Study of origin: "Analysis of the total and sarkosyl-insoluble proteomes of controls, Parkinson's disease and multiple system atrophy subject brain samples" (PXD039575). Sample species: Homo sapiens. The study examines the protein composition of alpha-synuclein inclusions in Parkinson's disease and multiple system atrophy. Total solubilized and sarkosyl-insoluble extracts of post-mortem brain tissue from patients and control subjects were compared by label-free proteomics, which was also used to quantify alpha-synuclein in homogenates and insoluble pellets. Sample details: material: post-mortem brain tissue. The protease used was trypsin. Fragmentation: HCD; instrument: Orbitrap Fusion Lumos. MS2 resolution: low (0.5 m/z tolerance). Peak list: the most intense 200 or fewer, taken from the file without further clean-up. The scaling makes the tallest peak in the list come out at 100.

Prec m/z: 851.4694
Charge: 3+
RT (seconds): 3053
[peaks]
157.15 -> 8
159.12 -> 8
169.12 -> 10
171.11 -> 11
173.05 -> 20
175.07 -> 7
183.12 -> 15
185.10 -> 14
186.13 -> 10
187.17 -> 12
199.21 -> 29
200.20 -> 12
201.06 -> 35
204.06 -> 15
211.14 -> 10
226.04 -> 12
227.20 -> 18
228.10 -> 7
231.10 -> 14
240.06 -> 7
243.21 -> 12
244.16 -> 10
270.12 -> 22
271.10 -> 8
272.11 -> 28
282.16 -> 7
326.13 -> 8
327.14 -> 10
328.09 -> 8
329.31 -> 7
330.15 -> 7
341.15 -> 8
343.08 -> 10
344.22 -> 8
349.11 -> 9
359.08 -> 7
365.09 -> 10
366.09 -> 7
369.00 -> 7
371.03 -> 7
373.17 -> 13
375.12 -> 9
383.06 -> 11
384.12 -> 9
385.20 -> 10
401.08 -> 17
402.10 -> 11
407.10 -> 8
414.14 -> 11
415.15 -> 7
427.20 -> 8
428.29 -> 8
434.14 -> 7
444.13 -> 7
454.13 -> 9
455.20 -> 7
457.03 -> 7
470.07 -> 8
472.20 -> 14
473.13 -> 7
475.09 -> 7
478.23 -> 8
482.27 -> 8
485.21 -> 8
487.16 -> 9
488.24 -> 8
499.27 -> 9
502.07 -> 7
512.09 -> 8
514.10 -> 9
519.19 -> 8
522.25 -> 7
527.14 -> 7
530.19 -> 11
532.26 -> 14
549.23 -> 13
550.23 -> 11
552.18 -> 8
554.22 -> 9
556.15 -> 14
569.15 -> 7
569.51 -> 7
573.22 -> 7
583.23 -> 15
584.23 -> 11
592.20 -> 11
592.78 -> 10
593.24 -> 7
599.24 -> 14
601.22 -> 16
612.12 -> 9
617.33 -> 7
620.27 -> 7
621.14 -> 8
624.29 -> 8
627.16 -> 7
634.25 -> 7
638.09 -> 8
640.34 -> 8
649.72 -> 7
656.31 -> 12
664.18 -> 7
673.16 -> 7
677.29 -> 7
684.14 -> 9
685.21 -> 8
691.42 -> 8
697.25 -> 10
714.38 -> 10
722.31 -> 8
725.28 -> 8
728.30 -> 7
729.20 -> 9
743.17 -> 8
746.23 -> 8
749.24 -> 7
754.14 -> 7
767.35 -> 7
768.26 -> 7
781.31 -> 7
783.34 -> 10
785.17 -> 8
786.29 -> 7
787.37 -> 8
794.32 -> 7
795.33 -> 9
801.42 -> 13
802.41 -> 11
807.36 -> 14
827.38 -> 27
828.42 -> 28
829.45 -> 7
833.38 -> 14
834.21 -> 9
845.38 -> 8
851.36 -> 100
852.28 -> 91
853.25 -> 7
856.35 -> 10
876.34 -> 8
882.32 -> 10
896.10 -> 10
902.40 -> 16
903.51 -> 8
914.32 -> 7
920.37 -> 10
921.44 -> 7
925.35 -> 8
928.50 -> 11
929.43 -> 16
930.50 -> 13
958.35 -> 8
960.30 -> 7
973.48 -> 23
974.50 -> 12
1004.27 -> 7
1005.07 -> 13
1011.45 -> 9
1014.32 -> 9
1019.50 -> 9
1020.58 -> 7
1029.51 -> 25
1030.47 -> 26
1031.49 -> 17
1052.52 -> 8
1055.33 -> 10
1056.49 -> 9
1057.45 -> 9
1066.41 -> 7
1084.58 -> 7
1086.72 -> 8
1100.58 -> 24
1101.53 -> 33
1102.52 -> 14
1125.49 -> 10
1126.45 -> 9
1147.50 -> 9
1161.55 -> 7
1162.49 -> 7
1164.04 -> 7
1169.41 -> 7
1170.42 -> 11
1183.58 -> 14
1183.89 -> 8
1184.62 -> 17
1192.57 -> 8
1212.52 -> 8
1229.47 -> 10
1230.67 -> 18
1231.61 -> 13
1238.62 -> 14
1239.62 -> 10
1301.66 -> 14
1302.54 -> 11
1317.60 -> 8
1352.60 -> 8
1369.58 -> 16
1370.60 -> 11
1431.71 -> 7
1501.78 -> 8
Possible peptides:
- LLSSLSGSHTGESLPLATSNQVLIK (confidence 99%)
Molecular formula: C111H190N30O38
Calculated mass: 2551.3857 Da
Mass error: +0.3 ppm
Explained intensity: 10%
Bond coverage: 11 of 24
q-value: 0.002
Taxon: Homo sapiens
Observed mass: 2551.386 Da
Annotation:
- y3, 373.17
- b4, 401.08
- y4, 472.20
- b6-H2O or y5-NH3, 583.23
- b6, 601.22
- y6, 714.38
- y7-H2O, 783.34
- y7, 801.42
- b18²⁺, 876.34
- b9, 882.32
- y8, 902.40
- y8 13C, 903.51
- y9, 973.48
- y9 13C, 974.50
- b12, 1169.41
- y11, 1183.58
- b14, 1369.58
- b14 13C, 1370.60